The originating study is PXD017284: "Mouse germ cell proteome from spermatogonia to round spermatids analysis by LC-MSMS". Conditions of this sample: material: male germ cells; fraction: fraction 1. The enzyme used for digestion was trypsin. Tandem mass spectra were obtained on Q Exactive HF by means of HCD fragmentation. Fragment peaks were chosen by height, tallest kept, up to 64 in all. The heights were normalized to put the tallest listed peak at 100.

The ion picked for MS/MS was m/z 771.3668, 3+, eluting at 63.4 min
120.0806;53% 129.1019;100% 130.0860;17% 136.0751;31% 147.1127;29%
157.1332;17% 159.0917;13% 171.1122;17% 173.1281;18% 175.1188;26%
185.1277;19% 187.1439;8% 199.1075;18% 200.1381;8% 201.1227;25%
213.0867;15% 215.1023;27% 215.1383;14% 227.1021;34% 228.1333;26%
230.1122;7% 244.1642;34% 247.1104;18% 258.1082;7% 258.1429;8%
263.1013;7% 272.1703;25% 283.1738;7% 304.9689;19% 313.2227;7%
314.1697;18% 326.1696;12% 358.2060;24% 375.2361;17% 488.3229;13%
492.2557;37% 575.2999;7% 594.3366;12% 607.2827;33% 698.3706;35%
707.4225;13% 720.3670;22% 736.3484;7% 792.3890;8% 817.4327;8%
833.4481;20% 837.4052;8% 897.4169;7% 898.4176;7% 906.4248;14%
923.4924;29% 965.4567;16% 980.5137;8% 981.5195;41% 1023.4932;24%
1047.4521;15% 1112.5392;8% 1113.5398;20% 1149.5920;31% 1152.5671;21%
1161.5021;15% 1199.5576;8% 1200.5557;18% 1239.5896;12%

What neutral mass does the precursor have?
By the relation M = (m/z − 1.00728) × 3, M is 2311.079 Da.

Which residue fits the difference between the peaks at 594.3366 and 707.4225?
It works out to 113.0859, which fits leucine or isoleucine (L/I) (residue mass 113.0841).

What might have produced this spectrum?
KFVLCPECENPETDLHVNPK [confident, 99%]

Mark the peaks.
imm(F) at 120.0806; y1-H2O at 129.1019; y1-NH3 at 130.0860; y1 at 147.1127; y2 at 244.1642; y3 at 358.2060; b3 at 375.2361; b4 at 488.3229; y10++ at 575.2999; y5 at 594.3366; y6 at 707.4225; b7 at 817.4327; y8 at 923.4924; y10 at 1149.5920

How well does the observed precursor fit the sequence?
By calculation the m/z is 771.3732, which means an error of -8.3 ppm.

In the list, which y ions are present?
y1, y2, y3, y5, y6, y8 and y10.